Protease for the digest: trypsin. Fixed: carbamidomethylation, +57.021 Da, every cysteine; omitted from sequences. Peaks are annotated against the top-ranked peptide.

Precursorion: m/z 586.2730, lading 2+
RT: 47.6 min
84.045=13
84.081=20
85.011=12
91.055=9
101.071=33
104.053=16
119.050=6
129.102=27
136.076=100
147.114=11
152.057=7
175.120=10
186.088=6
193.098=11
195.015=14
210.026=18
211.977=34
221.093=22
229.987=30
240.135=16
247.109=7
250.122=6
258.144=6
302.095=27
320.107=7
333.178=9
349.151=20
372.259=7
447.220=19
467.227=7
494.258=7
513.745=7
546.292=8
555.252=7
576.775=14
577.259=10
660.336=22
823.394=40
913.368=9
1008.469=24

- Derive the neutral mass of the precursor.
  M = (m/z − 1.00728) × 2 = 1170.531 Da.

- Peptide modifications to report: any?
  The answer is no.

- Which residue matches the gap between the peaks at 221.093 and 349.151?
  The separation is 128.058, consistent with glutamine (Q) at residue mass 128.059.

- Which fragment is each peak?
  - y1 +K, 147.114
- y3 +GE, 333.178
- y4 +N, 447.220
- y5 +V, 546.292
- y6 +N, 660.336
- y7 +Y, 823.394
- y9 +GQ, 1008.469
- b2 +YG, 221.093
- b3 +Q, 349.151
- y1-H2O, 129.102
- y2-H2O, 258.144
- y8-H2O²⁺, 467.227
- a2, 193.098
- parent-H2O²⁺, 577.259
- int(GQ), 186.088
- imm E-H2O, 84.045
- imm K-NH3, 84.081
- imm Q, 101.071
- imm Y, 136.076

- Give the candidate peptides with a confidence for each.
  YGQYNVNGEK
Conf.: high, 95%

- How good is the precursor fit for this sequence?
  Theoretical m/z = 586.2726, thus error = +0.8 ppm.

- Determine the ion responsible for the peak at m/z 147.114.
  The signal at m/z 147.114 is annotated y1: the last residue (K), charge 1+.

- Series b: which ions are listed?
  b2 and b3.

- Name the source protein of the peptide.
  Isoleucine--tRNA ligase (ileS, P41972), residues 251 to 260; it is shared, with other genes numbering 2.